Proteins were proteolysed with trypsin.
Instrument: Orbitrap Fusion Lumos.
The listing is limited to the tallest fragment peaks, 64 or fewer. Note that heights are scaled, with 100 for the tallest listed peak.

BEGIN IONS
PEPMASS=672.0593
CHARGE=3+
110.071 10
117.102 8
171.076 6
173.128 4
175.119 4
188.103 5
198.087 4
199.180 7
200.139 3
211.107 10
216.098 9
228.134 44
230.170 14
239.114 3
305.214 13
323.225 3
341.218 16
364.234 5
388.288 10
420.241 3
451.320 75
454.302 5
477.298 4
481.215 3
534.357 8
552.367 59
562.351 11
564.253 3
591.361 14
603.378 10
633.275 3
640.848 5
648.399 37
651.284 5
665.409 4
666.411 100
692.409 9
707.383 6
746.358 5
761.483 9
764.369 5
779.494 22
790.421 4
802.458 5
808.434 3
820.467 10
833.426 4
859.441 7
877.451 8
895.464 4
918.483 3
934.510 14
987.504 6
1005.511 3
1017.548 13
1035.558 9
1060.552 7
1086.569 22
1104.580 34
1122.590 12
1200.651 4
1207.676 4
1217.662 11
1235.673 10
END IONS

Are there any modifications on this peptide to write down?
Yes, the following: a TMTpro tag on K15.

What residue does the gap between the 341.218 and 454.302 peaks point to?
The gap is 113.084, which matches leucine or isoleucine (L/I), residue mass 113.084.

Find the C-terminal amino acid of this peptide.
K, lysine.

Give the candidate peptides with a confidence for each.
VQLLHTQNTSLINTK(+304.21)
Certainty: 99%
Competing matches: none

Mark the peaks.
mz,ion
451.320,y1
552.367,y2
666.411,y3
779.494,y4
228.134,b2
341.218,b3
454.302,b4
591.361,b5
692.409,b6
820.467,b7
934.510,b8
1035.558,b9
1122.590,b10
1235.673,b11
534.357,y2-H2O
648.399,y3-H2O
761.483,y4-H2O
211.107,b2-NH3
802.458,b7-H2O
1017.548,b9-H2O
1104.580,b10-H2O
1217.662,b11-H2O
200.139,a2
1207.676,a11
188.103,internal NT-CO
198.087,internal NT-H2O
216.098,internal NT
239.114,internal HT
364.234,internal LLH
481.215,internal HTQN
110.071,Imm-H
305.214,cleaved tag